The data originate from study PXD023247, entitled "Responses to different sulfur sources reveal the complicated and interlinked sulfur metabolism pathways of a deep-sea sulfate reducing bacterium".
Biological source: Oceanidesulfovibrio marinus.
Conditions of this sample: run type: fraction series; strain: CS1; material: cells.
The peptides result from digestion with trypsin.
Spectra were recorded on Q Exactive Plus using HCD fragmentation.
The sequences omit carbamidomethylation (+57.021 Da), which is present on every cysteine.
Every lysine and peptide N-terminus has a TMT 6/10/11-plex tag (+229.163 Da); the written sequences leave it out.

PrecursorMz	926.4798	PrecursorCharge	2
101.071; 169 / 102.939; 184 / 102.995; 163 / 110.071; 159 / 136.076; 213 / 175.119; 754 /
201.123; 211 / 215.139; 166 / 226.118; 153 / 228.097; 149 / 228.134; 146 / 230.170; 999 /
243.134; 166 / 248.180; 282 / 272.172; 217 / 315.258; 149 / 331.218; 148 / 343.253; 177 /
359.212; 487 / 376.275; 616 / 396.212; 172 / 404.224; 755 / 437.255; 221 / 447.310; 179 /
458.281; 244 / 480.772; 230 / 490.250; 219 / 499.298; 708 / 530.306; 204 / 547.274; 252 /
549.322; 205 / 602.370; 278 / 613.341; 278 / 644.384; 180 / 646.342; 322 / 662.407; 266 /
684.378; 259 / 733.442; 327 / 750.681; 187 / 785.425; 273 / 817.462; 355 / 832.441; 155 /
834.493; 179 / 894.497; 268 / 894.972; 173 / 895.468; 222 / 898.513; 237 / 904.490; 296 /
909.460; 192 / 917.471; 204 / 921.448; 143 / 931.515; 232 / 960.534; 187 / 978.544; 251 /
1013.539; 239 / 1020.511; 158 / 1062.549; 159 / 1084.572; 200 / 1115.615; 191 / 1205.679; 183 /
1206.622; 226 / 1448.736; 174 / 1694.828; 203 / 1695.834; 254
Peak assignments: 175.119 -> y1, 404.224 -> y3, 921.448 -> y8, 1020.511 -> y9, 1206.622 -> y11, 359.212 -> b1, 490.250 -> b2, 547.274 -> b3, 646.342 -> b4, 832.441 -> b6, 931.515 -> b7, 1062.549 -> b8, 1448.736 -> b12, 331.218 -> a1, 917.471 -> prec-H2O^2, 101.071 -> imm. Q, 230.170 -> intact tag
Likeliest peptide: EMGVSVVMLTGDTQR (99%)
Modifications: only the fixed ones; Monoisotopic mass: 1850.9433 Da; Intensity explained: 34%; Backbone bonds with an ion: 9 of 14; Measured neutral mass: 1850.945 Da; Order not fixed by the main ion series: S5-V6, L9-D12, T13-Q14
Probable second peptide in the scan: GYVLATGSVQLEGTSADLTANPQVR, 3+, precursor 926.16. Ions: 499.298 -> y4, 549.322 -> b3, 613.341 -> y5, 662.407 -> b4, 684.378 -> y6, 733.442 -> b5, 785.425 -> y7, 834.493 -> b6, 898.513 -> y8, 978.544 -> b8, 1013.539 -> y9, 1084.572 -> y10